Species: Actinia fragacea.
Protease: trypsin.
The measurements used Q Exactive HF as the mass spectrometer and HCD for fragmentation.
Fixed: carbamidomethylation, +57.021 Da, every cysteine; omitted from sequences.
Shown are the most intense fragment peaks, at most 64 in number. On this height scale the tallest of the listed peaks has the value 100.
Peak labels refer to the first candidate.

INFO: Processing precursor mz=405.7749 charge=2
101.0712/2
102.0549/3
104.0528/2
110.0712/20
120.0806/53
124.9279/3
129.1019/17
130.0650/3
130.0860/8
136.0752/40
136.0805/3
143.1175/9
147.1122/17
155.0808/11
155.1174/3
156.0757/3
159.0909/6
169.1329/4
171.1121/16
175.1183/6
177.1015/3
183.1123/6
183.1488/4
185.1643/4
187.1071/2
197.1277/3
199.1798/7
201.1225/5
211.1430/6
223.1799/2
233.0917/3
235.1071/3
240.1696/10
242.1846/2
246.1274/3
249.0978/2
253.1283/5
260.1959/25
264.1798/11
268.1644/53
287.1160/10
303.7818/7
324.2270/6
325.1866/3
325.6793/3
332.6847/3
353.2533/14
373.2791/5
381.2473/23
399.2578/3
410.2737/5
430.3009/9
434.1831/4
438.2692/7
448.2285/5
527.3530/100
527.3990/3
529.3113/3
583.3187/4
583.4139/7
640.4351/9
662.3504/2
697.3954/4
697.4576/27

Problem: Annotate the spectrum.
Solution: {"y1-H2O": 129.1019, "y1-NH3": 130.0860, "a2": 143.1175, "y1": 147.1122, "internal-PG": 155.0808, "b2": 171.1121, "internal-IP-CO": 183.1488, "internal-IP": 211.1430, "y2-H2O": 242.1846, "y2": 260.1959, "y5 2+": 264.1798, "internal-GIP": 268.1644, "internal-GIPG": 325.1866, "a4": 353.2533, "y3": 373.2791, "b4": 381.2473, "a5": 410.2737, "y4": 430.3009, "b5": 438.2692, "y5": 527.3530, "y6": 640.4351, "y7": 697.4576}

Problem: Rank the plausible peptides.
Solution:
  LGIPGIIK: 99%

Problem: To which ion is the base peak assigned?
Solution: The identity of the m/z 527.3530 peak is y5: the last 5 residues (PGIIK), charge 1+.